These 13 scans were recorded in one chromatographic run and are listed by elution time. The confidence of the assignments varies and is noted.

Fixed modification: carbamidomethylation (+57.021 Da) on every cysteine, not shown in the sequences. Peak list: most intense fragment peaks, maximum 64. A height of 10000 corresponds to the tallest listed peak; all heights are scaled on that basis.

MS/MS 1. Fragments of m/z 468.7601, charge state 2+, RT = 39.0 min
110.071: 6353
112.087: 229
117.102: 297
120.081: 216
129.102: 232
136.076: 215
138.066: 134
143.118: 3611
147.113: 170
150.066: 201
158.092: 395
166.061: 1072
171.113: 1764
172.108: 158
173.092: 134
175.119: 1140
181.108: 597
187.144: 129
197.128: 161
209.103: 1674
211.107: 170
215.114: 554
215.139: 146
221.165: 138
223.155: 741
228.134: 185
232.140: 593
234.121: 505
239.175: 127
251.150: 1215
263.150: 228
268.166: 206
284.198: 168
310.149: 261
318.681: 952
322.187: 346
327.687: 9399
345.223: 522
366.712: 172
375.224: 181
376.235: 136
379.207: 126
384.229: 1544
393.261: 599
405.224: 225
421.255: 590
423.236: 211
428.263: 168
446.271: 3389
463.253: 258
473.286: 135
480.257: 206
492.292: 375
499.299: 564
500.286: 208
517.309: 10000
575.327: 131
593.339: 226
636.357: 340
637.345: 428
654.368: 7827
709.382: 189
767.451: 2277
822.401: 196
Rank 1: VQFVTSAGK [0.50]; or LELTTFGR [0.15]; or another sequence or form [0.35]
Different peptides fit this precursor.
Assignments (best match): 463.253: y5 | 129.102: y1-18 | 120.081: imm. F | 709.382: y7 | 228.134: b2 | 211.107: b2-17 | 147.113: y1 | 173.092: y4-17(2+) | 575.327: b5

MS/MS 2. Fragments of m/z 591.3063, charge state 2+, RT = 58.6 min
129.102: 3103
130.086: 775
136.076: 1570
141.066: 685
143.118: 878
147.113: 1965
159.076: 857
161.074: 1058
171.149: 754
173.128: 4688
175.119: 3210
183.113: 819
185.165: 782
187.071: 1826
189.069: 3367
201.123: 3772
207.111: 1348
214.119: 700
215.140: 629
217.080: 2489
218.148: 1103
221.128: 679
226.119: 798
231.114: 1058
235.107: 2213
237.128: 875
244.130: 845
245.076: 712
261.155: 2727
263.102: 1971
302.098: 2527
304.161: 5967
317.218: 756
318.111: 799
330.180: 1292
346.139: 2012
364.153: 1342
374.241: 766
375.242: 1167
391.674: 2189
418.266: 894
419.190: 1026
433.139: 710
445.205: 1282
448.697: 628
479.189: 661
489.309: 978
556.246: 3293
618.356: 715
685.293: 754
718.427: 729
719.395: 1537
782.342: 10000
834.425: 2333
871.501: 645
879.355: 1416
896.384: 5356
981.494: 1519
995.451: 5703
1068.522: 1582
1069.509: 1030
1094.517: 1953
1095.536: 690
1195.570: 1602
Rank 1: LSFDTEATVAK [0.99]
Assignments: 173.128: a2 | 201.123: b2 | 129.102: y1-18 | 834.425: y8 | 346.139: int. FDT-18 | 147.113: y1 | 1068.522: y10 | 719.395: y7 | 981.494: y9 | 364.153: int. FDT | 330.180: b3-18 | 445.205: b4-18 | 218.148: y2 | 489.309: y5 | 418.266: y4 | 183.113: b2-18 | 130.086: y1-17 | 317.218: y3 | 618.356: y6
Likely also present: MGEDFTVVNPEHDER, charge 3, m/z 592.26; its peaks: 175.119: y1 | 189.069: b2 | 304.161: y2 | 318.111: b3 | 419.190: y3 | 433.139: b4 | 556.246: y4 | 685.293: y5 | 782.342: y6 | 896.384: y7 | 995.451: y8 | 1094.517: y9 | 1195.570: y10

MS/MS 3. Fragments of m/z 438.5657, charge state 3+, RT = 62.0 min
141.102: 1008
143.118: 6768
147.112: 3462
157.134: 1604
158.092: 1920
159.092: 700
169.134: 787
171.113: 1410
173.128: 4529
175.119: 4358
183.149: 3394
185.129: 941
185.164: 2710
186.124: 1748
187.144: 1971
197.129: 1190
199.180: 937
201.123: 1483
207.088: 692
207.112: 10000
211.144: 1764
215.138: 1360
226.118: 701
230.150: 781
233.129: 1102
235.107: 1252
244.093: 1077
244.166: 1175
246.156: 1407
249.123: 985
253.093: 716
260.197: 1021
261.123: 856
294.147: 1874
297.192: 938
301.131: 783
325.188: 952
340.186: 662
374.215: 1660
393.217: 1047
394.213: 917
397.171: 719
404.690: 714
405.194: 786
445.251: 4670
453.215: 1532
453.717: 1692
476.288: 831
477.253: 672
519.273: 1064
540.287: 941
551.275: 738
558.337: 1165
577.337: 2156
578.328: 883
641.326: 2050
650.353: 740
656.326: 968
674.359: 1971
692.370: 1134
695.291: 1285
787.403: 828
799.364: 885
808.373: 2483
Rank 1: GINELHVEAGFK [0.90]
Assignments: 143.118: a2 | 147.112: y1 | 171.113: b2 | 394.213: y7(2+) | 787.403: y7 | 650.353: y6 | 551.275: y5 | 397.171: b4-17
Likely also present: YHHEQLPLATIAQAR, charge 4, m/z 437.74; its peaks: 175.119: y1 | 246.156: y2 | 301.131: b2 | 374.215: y3 | 445.251: y4 | 558.337: y5 | 695.291: b5 | 808.373: b6

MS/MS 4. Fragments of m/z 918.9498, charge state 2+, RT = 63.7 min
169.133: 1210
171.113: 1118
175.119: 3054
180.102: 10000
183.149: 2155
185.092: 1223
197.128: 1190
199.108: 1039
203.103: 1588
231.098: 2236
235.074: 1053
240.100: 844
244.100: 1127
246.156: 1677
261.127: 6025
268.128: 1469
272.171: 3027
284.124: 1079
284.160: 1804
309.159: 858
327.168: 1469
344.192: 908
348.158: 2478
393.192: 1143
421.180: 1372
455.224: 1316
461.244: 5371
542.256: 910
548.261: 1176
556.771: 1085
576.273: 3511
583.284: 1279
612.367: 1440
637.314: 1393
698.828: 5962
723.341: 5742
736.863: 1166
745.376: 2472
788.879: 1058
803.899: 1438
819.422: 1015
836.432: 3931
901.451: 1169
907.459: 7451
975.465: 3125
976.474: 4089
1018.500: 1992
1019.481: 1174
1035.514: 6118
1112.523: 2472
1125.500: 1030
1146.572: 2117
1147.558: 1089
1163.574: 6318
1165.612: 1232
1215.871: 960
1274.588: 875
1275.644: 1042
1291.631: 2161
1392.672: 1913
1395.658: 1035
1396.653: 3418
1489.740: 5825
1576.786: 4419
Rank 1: LM(+15.99)SPTQQQALFDNTAR [0.99]
Assignments: 907.459: y8 | 1163.574: y10 | 1035.514: y9 | 261.127: b2 | 1489.740: y13 | 723.341: y6 | 461.244: y4 | 1576.786: y14 | 836.432: y7 | 576.273: y5 | 175.119: y1 | 348.158: b3 | 745.376: y13(2+) | 1291.631: y11 | 1146.572: y10-17 | 1018.500: y9-17 | 1392.672: y12 | 284.160: b3-64 | 246.156: y2 | 327.168: int. PTQ | 637.314: y11-18(2+) | 455.224: int. PTQQ | 583.284: int. PTQQQ | 185.092: int. SP | 197.128: b2-64 | 736.863: y13-17(2+) | 171.113: int. PT-28 | 788.879: y14(2+) | 235.074: int. M(+15.99)S | 199.108: int. PT | 1274.588: y11-17

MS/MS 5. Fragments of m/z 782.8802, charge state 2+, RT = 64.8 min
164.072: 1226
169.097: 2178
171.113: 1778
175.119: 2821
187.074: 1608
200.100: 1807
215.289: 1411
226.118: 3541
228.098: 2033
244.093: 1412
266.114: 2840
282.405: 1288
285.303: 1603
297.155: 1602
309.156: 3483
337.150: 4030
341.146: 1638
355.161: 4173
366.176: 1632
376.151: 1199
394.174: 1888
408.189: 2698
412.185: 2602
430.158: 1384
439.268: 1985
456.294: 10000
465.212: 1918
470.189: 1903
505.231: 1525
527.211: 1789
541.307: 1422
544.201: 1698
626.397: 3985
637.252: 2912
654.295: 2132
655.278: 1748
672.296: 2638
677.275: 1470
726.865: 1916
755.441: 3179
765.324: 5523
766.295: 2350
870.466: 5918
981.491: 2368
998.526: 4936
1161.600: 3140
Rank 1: ASSGTYQDEGIPALR [0.99]
Assignments: 456.294: y4 | 870.466: y8 | 998.526: y9 | 626.397: y6 | 755.441: y7 | 1161.600: y10 | 175.119: y1 | 981.491: y9-17 | 228.098: b3-18 | 439.268: y4-17 | 430.158: int. QDEG

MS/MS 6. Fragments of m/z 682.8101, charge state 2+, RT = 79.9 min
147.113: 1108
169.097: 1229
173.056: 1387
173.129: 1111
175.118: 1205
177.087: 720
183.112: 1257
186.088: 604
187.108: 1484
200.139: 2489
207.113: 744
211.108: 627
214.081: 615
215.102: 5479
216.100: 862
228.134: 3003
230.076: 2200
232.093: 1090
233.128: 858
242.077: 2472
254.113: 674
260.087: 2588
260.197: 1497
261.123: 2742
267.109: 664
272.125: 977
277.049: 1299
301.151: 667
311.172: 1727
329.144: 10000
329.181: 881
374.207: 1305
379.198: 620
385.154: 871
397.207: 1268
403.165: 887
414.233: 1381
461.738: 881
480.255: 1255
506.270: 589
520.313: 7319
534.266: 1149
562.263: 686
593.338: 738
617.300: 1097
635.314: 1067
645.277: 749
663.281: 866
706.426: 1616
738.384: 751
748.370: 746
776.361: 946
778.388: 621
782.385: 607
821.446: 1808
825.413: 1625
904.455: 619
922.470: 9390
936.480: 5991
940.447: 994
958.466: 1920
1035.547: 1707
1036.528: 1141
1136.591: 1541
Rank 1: DGSFPAVEHTFSA [0.90]
Assignments: 260.087: b3 | 242.077: b3-18 | 958.466: y9 | 173.056: b2 | 232.093: a3 | 940.447: y9-18 | 177.087: y2 | 562.263: y5

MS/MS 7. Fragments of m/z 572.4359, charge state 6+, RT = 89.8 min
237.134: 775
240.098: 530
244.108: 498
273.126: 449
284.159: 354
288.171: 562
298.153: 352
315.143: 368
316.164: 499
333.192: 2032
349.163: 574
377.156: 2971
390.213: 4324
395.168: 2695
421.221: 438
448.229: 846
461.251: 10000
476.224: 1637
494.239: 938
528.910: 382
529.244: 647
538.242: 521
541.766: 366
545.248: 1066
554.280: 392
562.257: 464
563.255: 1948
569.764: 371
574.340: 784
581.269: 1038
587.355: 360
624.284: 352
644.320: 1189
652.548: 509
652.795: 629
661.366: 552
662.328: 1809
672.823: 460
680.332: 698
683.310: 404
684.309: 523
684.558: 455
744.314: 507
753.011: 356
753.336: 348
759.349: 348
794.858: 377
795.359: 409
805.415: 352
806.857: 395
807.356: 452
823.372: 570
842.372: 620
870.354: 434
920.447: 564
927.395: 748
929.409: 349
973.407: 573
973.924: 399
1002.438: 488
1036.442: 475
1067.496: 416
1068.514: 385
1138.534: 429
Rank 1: EQHVSVPVSHFDEDKFESGHAFDGSSIAGWK [0.90]
Assignments: 461.251: y4 | 390.213: y3 | 377.156: b3-18 | 395.168: b3 | 333.192: y2 | 563.255: b5-18 | 662.328: b6-18 | 476.224: b4-18 | 581.269: b5 | 494.239: b4 | 574.340: y5 | 237.134: int. HV | 680.332: b6 | 920.447: y9 | 661.366: y6 | 240.098: b2-18 | 316.164: y2-17 | 244.108: int. GW | 672.823: b12-18(2+) | 421.221: int. PVSH | 1138.534: y11 | 1067.496: y10 | 795.359: b14-17(2+) | 683.310: int. PVSHFD | 794.858: b14-18(2+) | 315.143: int. AGW | 541.766: b10-18(2+) | 284.159: int. SVP | 805.415: y8

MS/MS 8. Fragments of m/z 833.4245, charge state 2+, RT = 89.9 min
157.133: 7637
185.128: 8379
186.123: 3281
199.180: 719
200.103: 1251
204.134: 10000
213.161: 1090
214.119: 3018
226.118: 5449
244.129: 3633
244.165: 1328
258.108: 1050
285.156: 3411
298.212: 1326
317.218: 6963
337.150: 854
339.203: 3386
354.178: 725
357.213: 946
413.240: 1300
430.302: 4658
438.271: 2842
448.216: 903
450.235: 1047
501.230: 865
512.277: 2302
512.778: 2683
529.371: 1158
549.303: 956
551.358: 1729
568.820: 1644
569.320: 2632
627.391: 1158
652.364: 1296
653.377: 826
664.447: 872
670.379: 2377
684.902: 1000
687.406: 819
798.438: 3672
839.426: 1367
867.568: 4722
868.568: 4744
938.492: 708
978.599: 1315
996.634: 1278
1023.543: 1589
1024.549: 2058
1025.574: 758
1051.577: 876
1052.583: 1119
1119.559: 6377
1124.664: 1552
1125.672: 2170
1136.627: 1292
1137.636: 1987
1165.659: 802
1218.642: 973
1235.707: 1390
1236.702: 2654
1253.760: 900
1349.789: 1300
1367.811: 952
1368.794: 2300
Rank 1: NVAYVPGAPFYAGSPR [0.90]
Assignments: 1119.559: y11 | 285.156: b3 | 186.123: a2 | 214.119: b2 | 448.216: b4

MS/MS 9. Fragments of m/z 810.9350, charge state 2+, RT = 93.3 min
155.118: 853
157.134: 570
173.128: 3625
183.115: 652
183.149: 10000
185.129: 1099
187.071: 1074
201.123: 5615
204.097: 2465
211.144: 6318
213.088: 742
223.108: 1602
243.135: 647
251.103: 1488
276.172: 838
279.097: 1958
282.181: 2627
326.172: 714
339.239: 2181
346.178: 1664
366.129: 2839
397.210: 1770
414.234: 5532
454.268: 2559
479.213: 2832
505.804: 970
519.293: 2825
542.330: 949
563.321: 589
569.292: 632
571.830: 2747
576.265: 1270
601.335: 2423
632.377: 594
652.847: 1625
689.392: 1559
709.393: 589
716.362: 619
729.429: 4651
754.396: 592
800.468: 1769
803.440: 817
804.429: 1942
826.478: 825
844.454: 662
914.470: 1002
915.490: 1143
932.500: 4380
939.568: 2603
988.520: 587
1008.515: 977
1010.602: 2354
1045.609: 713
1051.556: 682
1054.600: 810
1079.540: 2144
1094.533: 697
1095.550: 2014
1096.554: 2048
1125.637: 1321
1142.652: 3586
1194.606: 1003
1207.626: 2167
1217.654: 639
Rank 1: ALLEVSGGVNYETIR [0.90]
Assignments: 1096.554: y10 iso1 | 1095.550: y10 | 185.129: b2 | 1194.606: y11 | 1008.515: y9 | 826.478: b9 | 709.393: b8-18 | 157.134: a2

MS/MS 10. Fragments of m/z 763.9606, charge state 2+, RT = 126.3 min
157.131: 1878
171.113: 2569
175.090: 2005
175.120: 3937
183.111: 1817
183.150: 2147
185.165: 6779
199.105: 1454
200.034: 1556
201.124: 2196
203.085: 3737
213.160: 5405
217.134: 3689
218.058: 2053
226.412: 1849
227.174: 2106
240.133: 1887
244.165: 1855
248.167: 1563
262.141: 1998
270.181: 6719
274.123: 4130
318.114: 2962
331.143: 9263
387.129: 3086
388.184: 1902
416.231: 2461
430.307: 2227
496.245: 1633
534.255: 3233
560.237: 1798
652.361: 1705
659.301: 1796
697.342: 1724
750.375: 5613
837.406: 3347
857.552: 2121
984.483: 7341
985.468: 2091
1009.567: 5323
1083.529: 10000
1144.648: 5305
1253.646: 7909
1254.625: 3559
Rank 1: VLGIDTATLNVGLIK [0.90]
Assignments: 185.165: a2 | 270.181: b3 | 213.160: b2 | 1144.648: y11 | 430.307: y4 | 857.552: y8 | 652.361: b7-18
Likely also present: LCGIVFSGWQFGR, charge 2, m/z 763.88; its peaks: 175.120: y1 | 274.123: b2 | 331.143: b3 | 750.375: y6 | 837.406: y7 | 1253.646: y11

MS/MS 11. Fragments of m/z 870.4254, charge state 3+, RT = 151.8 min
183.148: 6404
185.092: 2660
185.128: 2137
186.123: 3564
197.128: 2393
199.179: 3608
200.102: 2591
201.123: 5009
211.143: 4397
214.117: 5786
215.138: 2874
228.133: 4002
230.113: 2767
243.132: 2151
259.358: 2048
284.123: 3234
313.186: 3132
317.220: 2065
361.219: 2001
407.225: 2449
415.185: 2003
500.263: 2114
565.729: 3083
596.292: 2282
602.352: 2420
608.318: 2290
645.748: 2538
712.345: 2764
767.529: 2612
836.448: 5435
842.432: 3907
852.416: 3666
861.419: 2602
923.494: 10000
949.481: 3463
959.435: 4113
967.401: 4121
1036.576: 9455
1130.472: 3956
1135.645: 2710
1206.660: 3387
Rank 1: AAGAMHDNAQYCLAVLSSFLQSVR [0.90]
Assignments: 923.494: y8 | 1036.576: y9 | 836.448: y7 | 967.401: b10 | 1130.472: b11 | 565.729: b11(2+) | 1135.645: y10 | 200.102: b3 | 645.748: b12(2+) | 602.352: y5 | 361.219: y3

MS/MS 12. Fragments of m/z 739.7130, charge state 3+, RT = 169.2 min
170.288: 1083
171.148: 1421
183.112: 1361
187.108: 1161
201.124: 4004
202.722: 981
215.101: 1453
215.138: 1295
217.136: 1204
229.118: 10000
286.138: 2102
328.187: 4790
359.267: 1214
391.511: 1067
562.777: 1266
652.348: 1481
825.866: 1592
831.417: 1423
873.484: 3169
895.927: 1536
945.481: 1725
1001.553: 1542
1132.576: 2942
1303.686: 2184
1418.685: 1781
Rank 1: LDVVEMLDGLMQGADRDLVK [0.90]
Assignments: 229.118: b2 | 328.187: b3 | 201.124: a2 | 873.484: y8 | 1132.576: y10 | 286.138: int. LDG | 945.481: y17(2+) | 1001.553: y9 | 895.927: y16(2+) | 215.101: int. DV | 831.417: y15(2+) | 359.267: y3 | 187.108: int. DV-28

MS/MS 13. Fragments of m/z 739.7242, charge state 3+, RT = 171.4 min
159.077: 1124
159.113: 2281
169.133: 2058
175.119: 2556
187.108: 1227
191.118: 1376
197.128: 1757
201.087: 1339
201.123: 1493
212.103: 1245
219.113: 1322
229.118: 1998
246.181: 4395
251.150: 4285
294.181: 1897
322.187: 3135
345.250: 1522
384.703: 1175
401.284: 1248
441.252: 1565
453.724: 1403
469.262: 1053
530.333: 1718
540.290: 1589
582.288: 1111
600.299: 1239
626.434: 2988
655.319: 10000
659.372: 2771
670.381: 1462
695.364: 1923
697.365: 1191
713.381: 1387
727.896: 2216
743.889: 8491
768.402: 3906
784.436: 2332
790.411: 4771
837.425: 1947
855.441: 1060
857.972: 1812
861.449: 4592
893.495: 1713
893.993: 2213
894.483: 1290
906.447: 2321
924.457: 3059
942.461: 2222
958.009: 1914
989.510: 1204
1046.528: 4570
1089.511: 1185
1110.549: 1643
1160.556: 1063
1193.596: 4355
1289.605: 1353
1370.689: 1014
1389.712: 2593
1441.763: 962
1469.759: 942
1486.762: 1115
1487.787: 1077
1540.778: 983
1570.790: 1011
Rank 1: ASASSLTLPPVFGQAMEELLR [0.99]
Assignments: 743.889: y13(2+) | 790.411: y6 | 861.449: y7 | 1046.528: y9 | 1193.596: y10 | 659.372: y5 | 1389.712: y12 | 175.119: y1 | 695.364: y12(2+) | 294.181: int. PPV | 530.333: y4 | 441.252: int. PPVF | 713.381: b8-18 | 401.284: y3 | 212.103: b3-18 | 600.299: b7-18 | 989.510: y8 | 159.077: b2 | 1486.762: y13 | 1540.778: b16-18 | 1469.759: y13-17

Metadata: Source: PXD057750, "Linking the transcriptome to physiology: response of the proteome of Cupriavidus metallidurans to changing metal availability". The origin of the sample is Cupriavidus metallidurans CH34. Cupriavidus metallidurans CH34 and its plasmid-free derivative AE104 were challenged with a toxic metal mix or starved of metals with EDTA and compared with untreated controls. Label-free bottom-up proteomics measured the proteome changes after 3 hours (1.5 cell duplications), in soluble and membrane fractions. Recorded for this sample: medium: Tris-buffered mineral salt medium with sodium gluconate. Cleaved with trypsin. The mass spectrometer used was Orbitrap Exploris 480, with HCD as the fragmentation method.